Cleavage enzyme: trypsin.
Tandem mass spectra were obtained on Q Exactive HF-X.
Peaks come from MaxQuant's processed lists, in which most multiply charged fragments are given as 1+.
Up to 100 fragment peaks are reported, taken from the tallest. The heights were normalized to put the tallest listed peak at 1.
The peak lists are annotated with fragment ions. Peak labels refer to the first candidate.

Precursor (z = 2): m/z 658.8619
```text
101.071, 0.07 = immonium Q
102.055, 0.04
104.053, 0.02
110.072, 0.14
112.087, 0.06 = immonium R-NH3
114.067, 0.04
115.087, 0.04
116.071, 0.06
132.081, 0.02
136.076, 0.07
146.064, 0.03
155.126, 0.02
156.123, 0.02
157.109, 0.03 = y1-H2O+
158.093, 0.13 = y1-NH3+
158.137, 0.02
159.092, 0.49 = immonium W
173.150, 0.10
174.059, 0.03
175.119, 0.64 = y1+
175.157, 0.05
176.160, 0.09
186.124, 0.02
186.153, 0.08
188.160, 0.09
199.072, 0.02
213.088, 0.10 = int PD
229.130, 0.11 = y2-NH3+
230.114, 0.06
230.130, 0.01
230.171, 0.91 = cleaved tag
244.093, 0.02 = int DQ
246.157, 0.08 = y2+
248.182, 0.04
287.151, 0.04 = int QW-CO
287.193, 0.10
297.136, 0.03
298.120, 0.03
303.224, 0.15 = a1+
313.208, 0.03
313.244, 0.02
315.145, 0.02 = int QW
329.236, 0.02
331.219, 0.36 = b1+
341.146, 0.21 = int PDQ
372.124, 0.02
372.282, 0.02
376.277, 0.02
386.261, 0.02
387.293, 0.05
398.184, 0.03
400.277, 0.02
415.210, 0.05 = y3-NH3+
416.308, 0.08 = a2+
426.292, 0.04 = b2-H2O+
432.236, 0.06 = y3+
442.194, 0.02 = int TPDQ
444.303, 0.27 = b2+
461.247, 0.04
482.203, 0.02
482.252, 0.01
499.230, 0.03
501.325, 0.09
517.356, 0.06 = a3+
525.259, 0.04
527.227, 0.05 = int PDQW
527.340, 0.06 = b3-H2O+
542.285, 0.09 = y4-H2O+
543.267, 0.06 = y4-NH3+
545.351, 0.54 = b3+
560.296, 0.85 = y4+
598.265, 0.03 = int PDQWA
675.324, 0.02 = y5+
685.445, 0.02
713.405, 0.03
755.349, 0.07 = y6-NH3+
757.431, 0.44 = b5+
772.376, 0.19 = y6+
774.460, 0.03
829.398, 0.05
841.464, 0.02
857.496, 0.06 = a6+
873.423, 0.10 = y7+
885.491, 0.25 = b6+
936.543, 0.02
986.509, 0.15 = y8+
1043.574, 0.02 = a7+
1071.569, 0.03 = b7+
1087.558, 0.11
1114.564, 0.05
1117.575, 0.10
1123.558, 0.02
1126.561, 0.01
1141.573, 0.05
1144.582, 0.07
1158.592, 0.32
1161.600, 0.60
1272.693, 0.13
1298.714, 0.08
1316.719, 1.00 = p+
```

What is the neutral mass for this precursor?
1315.709 Da, calculated as (m/z − 1.00728) × 2.

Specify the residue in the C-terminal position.
It is arginine (R).

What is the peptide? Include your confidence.
1) [TMT6plex]-TLTPDQWAR: secure, 99%

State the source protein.
BolA-like protein 2 (BOLA2, Q9H3K6), residues 74 to 82.

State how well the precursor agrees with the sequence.
The theoretical value, m/z 658.8616, yields a relative error of +0.4 ppm.

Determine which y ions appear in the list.
y1, y2, y3, y4, y5, y6, y7 and y8.